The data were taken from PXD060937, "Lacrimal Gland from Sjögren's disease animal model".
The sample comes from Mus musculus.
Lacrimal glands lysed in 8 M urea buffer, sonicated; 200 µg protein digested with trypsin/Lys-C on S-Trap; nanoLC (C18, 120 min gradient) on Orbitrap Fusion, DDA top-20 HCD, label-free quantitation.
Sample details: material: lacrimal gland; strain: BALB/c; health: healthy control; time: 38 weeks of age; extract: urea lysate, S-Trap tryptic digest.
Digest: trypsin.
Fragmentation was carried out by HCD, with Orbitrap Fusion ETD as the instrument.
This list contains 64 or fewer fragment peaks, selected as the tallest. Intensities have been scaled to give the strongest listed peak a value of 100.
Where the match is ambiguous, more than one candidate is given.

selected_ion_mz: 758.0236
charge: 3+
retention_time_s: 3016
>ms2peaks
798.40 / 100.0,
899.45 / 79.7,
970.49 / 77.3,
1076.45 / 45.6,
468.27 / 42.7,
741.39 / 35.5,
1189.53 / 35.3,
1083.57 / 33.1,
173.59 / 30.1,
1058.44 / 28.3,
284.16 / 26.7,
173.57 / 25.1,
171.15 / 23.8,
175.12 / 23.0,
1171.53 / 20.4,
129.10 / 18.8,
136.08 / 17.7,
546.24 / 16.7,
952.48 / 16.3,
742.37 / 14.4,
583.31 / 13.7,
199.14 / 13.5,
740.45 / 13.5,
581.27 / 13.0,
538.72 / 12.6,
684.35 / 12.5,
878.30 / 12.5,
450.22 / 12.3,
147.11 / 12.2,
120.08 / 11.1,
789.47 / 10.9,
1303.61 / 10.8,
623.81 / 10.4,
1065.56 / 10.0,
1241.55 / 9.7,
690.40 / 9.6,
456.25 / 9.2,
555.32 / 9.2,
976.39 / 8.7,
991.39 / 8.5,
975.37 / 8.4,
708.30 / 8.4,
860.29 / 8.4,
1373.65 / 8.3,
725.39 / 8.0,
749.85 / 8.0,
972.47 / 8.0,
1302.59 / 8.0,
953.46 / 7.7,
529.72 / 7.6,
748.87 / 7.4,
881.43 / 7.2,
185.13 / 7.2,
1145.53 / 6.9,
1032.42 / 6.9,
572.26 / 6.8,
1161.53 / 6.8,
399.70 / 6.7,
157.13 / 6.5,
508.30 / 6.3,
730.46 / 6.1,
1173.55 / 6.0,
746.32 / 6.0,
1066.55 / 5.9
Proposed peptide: VVC(mmts)FNHDNTLLATGGTDGHVR (0.99)
Theoretical neutral mass: 2271.0525 Da | Precursor mass error: -1.5 ppm | Share of listed intensity explained: 66% | Bonds covered: 13 of 20 | Taxon: Mus musculus | Residues whose order the peaks leave open: C3-H6, D7-N8, G18-V20
Fragment assignments:
120.08	imm. F
157.13	LA-28 internal
171.15	a2
175.12	y1
185.13	LA internal
199.14	b2
399.70	y8(2+)
450.22	y9(2+)
468.27	y4
529.72	b9-18(2+)
538.72	b9(2+)
583.31	y5
684.35	y6
741.39	y7
746.32	b6
798.40	y8
881.43	y9-18
899.45	y9
952.48	y10-18
953.46	y10-17
970.49	y10
975.37	b8
1058.44	b9-18
1065.56	y11-18
1066.55	y11-17
1076.45	b9
1083.57	y11
1161.53	a10
1171.53	b10-18
1189.53	b10
1302.59	b11
1373.65	b12